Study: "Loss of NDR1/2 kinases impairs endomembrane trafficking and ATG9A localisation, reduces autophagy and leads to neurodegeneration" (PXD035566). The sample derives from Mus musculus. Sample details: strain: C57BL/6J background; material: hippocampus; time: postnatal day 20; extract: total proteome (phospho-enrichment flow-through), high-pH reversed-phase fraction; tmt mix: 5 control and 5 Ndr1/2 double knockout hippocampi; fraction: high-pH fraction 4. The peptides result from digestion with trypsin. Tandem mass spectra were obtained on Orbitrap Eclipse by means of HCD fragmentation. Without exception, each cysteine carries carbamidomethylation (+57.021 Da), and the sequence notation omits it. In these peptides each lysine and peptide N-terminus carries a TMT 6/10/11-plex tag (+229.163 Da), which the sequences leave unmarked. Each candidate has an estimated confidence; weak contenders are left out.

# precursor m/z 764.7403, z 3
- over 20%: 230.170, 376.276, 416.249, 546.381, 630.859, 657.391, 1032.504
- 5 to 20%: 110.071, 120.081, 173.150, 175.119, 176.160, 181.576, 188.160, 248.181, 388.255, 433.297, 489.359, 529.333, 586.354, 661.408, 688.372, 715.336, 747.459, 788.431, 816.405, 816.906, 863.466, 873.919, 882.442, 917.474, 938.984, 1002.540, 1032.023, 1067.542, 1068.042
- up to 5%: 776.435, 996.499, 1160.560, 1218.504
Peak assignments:
376.276  y1 +K
433.297  y2 +G
546.381  y3 +L
661.408  y4 +D
776.435  y5 +D
863.466  y6 +S
630.859  y9^2+ +QLR
688.372  y10^2+ +D
882.442  y14^2+
938.984  y15^2+ +I
416.249  b1 +W
529.333  b2 +I
586.354  b3 +G
657.391  b4 +A
788.431  b5 +M
917.474  b6 +E
1032.504  b7 +D
1160.560  b8 +Q
816.405  b12^2+
873.919  b13^2+ +D
1002.540  y7-17
388.255  a1
230.170  whole tag
816.906  b12^2+ isotope
Best candidate: WIGAMEDQLRSDDLGK [99%]
Modified residues: only the fixed ones; Chemical formula: C94[13C]8H164N24[15N]2O31S; Precursor error: +0.2 ppm; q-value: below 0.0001; Organism: Mus musculus; Order not fixed by the main ion series: L9-R10